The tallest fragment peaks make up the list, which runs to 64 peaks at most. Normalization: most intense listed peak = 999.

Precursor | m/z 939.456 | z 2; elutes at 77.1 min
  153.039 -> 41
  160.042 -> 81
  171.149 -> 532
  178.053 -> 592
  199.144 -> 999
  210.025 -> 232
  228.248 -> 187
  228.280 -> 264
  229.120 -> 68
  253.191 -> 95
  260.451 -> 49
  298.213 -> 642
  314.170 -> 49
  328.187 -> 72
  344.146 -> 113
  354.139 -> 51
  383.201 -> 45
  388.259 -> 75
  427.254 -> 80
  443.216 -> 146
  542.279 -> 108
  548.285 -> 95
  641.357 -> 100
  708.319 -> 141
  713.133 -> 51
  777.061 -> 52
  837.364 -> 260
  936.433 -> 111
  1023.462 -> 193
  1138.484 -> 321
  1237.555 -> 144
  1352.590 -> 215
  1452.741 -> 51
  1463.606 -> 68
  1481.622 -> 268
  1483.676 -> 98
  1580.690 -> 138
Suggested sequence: VVVVEDVDSVEC(+57.02)C(+57.02)GALK (very high, 99%)
PTMs: carbamidomethylation on C12 and carbamidomethylation on C13 | Chemical formula: C78H132N20O29S2 | Calculated monoisotopic mass: 1876.8911 Da | Cleavages seen: 12 of 16 | Precursor neutral mass: 1876.897 Da
Fragment assignments: y4 at 388.259, y5 at 548.285, y6 at 708.319, y7 at 837.364, y8 at 936.433, y9 at 1023.462, y10 at 1138.484, y11 at 1237.555, y12 at 1352.590, y13 at 1481.622, y14 at 1580.690, b2 at 199.144, b3 at 298.213, b6 at 641.357, y13-H2O at 1463.606, a2 at 171.149, int(VE) at 229.120, int(VVE) at 328.187, int(VED) at 344.146, int(VVVE) at 427.254, int(VVED) at 443.216

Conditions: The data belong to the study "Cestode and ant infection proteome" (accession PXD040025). Material from Temnothorax nylanderi was analysed. The enzyme used for digestion was trypsin. The peptide ions were fragmented by HCD; the mass spectrometer was Q Exactive HF.